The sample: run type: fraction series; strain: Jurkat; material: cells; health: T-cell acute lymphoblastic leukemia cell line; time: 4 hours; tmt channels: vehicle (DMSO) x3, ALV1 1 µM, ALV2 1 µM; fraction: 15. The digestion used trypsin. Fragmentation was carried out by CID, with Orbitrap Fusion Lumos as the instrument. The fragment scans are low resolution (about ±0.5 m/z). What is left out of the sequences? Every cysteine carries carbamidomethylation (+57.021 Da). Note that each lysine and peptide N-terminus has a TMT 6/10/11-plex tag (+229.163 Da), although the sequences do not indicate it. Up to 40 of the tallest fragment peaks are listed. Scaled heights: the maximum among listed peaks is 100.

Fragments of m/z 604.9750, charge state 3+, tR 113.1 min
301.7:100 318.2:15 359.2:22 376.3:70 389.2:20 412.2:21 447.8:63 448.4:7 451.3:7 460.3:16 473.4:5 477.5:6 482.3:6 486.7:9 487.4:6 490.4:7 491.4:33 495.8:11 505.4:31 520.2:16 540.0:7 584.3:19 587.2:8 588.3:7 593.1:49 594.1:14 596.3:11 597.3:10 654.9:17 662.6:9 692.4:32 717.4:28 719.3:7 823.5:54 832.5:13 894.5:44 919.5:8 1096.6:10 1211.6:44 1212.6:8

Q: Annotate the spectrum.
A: y1 = 376.3 | y2 = 505.4 | y3++ = 301.7 | y4 = 717.4 | y5 = 832.5 | y6 = 919.5 | y6++ = 460.3 | y7++ = 495.8 | b4 = 692.4 | b5 = 823.5 | b5++ = 412.2 | b6 = 894.5 | b6++ = 447.8 | b7++ = 491.4 | b8 = 1096.6 | b9 = 1211.6 | b10++ = 654.9 | b11++ = 719.3 | y6-H2O++ = 451.3 | b7-H2O++ = 482.3 | b8-H2O++ = 540.0 | y4++ or y1-NH3 = 359.2 | b9 M+1 = 1212.6

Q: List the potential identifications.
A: DFSLMASDDPEK
Posterior probability: 99%
Lower-ranked matches: none

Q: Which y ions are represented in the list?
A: y1, y2, y3, y4, y5, y6 and y7.